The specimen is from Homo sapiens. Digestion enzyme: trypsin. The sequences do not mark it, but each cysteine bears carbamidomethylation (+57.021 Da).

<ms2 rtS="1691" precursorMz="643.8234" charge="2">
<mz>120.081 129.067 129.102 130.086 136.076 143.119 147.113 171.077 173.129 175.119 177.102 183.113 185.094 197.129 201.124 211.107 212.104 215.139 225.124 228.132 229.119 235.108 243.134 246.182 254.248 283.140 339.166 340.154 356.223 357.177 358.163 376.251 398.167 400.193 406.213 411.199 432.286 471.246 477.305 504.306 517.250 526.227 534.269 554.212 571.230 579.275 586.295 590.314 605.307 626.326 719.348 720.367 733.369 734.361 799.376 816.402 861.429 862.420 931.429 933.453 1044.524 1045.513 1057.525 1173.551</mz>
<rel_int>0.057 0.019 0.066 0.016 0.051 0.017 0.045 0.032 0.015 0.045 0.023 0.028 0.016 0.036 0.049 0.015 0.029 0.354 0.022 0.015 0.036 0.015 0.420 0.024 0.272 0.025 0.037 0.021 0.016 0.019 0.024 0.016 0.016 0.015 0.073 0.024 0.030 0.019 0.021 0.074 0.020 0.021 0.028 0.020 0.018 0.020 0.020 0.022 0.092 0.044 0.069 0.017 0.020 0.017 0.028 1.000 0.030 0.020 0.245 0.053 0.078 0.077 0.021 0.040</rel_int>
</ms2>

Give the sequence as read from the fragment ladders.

The precursor has m/z 643.8234 and charge 2+, which gives a neutral mass of 1285.632 Da.

Stepping through the y ions from the C-terminus, beginning from water plus a proton (19.018):
y1 147.113: +128.095 = K
y2 246.182: +99.069 = V
y3 406.213: +160.031 = C(+57.02)
y4 534.269: +128.056 = Q
y5 605.307: +71.038 = A
y6 719.348: +114.041 = N
y7 816.402: +97.054 = P
y8 931.429: +115.027 = D
y9 1044.524: +113.095 = L/I
y10 1173.551: +129.027 = E
Gap from the last y ion to MH+: 113.09 = L/I

b ladder, starting at 1.007 for a proton, read from the N-terminus:
b2 243.134: +242.127 = a gap (could be E + L/I, or K + N, in either order)
b3 356.223: +113.089 = L/I
b4 471.246: +115.023 = D

We match the spectrum to LEIDPNAQCVK, calculated mass 1285.634 Da. The steps do not tell L from I, so the letters chosen there are not shown by the ladders.

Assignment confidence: 99%
Identified fragments:
129.10  y1-H2O
130.09  y1-NH3
147.11  y1
201.12  internal ID-CO
212.10  internal PN
215.14  a2
225.12  b2-H2O
229.12  internal ID
243.13  b2
246.18  y2
283.14  internal PNA
340.15  internal EID-H2O
356.22  b3
358.16  internal EID
398.17  internal DPNA
400.19  y7-NH3 2+
406.21  y3
411.20  internal PNAQ
471.25  b4
517.25  y4-NH3
534.27  y4
571.23  internal PNAQC
605.31  y5
719.35  y6
799.38  y7-NH3
816.40  y7
931.43  y8
1044.52  y9
1173.55  y10